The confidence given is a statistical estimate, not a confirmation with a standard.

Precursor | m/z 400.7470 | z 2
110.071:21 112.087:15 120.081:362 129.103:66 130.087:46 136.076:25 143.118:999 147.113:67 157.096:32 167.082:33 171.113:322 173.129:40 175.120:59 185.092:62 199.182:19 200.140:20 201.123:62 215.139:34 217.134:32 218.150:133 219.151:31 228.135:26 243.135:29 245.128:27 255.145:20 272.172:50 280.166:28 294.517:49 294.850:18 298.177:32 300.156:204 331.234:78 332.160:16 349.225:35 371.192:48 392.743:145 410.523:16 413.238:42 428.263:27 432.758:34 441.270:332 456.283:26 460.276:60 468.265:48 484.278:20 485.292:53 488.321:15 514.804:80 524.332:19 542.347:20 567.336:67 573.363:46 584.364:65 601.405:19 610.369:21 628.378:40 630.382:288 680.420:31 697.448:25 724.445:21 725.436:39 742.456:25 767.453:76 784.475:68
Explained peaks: y1 +K = 147.113, y2 +A = 218.150, y3 +I = 331.234, y4 +E = 460.276, y5 +L = 573.363, y6 +G = 630.382, b2 +GL = 171.113, b3 +G = 228.135, y1-H2O = 129.103, y1-NH3 = 130.087, y2-NH3 = 201.123, a2 = 143.118, a3 = 200.140, LE-CO internal = 215.139, LE internal = 243.135, GLE internal = 300.156, LGLE internal = 413.238
Candidate: GLGLEIAK - 0.75; else GLGIEIAK - 0.20
Leucine and isoleucine cannot be told apart here.
Observed mass: 799.479 Da

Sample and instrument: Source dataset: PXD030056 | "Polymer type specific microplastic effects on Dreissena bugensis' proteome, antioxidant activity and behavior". Source organism: Dreissena rostriformis bugensis. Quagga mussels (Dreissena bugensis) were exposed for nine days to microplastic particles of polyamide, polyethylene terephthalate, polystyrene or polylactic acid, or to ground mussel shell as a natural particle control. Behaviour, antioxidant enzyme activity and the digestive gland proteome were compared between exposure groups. Sample conditions: material: digestive gland. The proteins were cleaved with trypsin. Analysis was carried out on Q Exactive HF-X.